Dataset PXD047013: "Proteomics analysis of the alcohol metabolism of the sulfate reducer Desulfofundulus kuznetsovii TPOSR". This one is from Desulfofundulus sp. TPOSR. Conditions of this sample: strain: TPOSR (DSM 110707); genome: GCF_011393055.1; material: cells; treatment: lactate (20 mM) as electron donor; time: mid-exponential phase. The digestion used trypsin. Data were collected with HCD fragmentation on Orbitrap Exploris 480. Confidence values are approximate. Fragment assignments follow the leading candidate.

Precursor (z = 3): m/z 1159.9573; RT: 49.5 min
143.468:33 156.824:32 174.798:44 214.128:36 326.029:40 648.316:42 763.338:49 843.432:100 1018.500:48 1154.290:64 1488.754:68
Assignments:
y5 648.316
y6 763.338
y9 1018.500
b8 843.432
parent-NH3³⁺ 1154.290
Call: KVNGESLDPVALVEKLNALGGANGIGVVDMVENR (prob. 60%)